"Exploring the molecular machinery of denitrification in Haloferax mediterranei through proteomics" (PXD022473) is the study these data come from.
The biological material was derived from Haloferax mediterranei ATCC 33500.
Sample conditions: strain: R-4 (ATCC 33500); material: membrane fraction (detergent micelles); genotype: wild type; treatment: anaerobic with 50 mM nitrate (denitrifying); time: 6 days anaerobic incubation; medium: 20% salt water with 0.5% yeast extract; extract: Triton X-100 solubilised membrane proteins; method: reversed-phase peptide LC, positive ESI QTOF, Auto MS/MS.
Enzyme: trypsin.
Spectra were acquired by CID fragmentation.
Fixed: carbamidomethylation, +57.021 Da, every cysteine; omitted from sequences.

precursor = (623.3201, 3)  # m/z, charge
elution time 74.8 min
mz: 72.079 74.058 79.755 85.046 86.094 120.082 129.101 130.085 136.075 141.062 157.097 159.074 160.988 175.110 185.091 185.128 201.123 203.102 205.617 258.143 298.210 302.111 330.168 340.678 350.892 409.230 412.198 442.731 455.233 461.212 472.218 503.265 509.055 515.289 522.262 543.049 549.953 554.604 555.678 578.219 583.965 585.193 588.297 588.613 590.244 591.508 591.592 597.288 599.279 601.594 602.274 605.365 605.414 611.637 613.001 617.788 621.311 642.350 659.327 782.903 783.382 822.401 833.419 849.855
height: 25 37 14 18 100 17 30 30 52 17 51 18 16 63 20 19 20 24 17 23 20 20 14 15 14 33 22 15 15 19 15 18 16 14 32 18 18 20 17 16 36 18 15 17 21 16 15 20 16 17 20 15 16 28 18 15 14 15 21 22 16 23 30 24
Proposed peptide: TTTGPFGVALTYSYPHR, probable, 90%
Modified residues: none
Monoisotopic mass: 1866.9264 Da
Error: +6.4 ppm
Matched intensity: 31%
Backbone bonds with an ion: 5 of 16
Order not shown by the fragments: G4-T11, S13-Y14, P15-R17
Fragment matches: imm V = 72.079 | imm L/I = 86.094 | imm F = 120.082 | imm Y = 136.075 | a2 = 175.110 | b2-H2O = 185.091 | b2 = 203.102 | y5++ = 330.168 | y3 = 409.230 | y5 = 659.327 | y14++ = 782.903 | y6 = 822.401 | y15++ = 833.419